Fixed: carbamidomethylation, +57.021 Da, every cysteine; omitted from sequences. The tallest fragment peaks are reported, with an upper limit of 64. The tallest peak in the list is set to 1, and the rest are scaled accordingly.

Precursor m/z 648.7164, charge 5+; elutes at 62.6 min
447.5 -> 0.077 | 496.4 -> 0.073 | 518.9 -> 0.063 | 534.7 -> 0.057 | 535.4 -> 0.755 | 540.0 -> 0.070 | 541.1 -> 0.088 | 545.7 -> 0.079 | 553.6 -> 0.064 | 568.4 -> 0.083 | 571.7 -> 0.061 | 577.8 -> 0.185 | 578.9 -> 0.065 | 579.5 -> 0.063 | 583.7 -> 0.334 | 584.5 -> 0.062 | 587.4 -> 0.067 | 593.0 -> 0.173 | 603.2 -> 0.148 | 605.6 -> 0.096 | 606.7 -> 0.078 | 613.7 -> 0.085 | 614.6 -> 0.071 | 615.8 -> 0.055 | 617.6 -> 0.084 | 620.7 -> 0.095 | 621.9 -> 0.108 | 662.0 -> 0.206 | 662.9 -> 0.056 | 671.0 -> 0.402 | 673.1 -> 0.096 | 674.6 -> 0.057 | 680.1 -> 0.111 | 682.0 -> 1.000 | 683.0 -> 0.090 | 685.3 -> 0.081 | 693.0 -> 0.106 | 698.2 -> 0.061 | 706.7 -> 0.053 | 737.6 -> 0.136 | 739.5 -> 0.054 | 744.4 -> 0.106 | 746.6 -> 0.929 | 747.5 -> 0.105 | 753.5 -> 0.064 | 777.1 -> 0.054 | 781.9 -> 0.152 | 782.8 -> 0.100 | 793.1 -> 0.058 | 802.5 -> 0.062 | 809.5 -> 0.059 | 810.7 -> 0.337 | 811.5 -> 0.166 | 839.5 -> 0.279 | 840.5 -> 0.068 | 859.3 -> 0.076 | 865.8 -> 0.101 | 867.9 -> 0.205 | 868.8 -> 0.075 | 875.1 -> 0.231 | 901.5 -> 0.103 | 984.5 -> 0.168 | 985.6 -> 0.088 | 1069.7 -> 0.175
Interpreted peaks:
| m/z | ion |
|---|---|
| 587.4 | y5 |
| 682.0 | y12^2+ |
| 746.6 | y13^2+ +E |
| 781.9 | y14^2+ +A |
| 810.7 | y15^2+ +G |
| 867.9 | y16^2+ +D |
| 901.5 | b7 |
| 593.0 | b9^2+ +PW |
| 839.5 | b14^2+ |
| 875.1 | b15^2+ +A |
| 583.7 | b15^3+ |
Sequences that fit:
  NHHVHLYPWSSFDGAEASNFDIKLPETK	90%
Mass error: -0.5 ppm | Cleavages seen: 8 of 27 | Protein: Serine/threonine-protein kinase MRCK beta (Cdc42bpb, Q7TT50) | Measured neutral mass: 3238.546 Da | Order taken from the database: N1-Y7, P8-W9, S10-F12, A17-K23, L24-K28

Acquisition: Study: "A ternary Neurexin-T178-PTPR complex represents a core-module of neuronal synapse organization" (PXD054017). The study's record names Mus musculus and Rattus norvegicus. Conditions of this sample: material: brain membrane fraction; genotype: NRX3 knockout; treatment: affinity purification with anti-NRX3; method: Orbitrap Elite, CID top10. The peptides result from digestion with trypsin. Fragmentation used: CID. The fragment scans are low resolution (about ±0.5 m/z).